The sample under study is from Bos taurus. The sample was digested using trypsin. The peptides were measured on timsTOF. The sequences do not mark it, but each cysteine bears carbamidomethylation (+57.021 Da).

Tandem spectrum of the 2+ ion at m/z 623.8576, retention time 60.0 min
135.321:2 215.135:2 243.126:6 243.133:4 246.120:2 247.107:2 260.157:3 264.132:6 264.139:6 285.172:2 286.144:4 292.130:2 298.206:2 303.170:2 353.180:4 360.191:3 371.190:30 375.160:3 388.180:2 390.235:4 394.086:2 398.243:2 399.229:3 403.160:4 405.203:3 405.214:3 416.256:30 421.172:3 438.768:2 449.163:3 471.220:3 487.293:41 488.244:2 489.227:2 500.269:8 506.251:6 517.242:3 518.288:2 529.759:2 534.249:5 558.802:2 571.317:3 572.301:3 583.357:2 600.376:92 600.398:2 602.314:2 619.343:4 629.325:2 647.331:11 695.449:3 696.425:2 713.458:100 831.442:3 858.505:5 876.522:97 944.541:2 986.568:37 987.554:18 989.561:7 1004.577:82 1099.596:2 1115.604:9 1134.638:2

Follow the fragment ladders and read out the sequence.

Precursor (2+) at m/z 623.8576: neutral mass 1245.701 Da.

y ions: C-terminus first, starting mass water plus a proton (19.018):
y2 303.170: +284.152 = perhaps Q + R (order unknown)
y3 416.256: +113.086 = L/I
y4 487.293: +71.037 = A
y5 600.376: +113.083 = L/I
y6 713.458: +113.082 = L/I
y7 876.522: +163.064 = Y
y8 1004.577: +128.055 = Q
Last y ion to whole peptide (MH+): 242.13 = perhaps E + L/I, or K + N (order unknown)

Beginning at a proton (1.007), read the b ions from the N-terminus:
b2 243.133: +242.126 = perhaps E + L/I, or K + N (order unknown)
b3 371.190: +128.057 = Q
b4 534.249: +163.059 = Y
b5 647.331: +113.082 = L/I
b7 831.442: +184.111 = perhaps A + L/I (order unknown)
b8 944.541: +113.099 = L/I
MH+ less water exceeds the last b ion by 284.16, corresponding to perhaps Q + R (order unknown)

The steps fix <gap 242.126>QYLLAL<gap 284.152>, where a mass stands for residues that they leave open. L = Leu or Ile.

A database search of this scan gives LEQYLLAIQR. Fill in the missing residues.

LE weighs 242.127, for the gap of 242.126.
QR weighs 284.160, for the gap of 284.152.
The peptide's calculated mass is 1245.708 Da.

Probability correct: 99%
Peak identities: 215.14 is a2; 243.13 is b2; 286.14 is y2-NH3; 303.17 is y2; 353.18 is b3-H2O; 371.19 is b3; 390.24 is YLL internal; 399.23 is y3-NH3; 416.26 is y3; 438.77 is y7(2+); 487.29 is y4; 518.29 is QYLL internal; 534.25 is b4; 558.80 is y9-NH3(2+); 583.36 is y5-NH3; 600.38 is y5; 619.34 is a5; 629.33 is b5-H2O; 647.33 is b5; 696.43 is y6-NH3; 713.46 is y6; 831.44 is b7; 876.52 is y7; 944.54 is b8; 987.55 is y8-NH3; 1004.58 is y8; 1115.60 is y9-H2O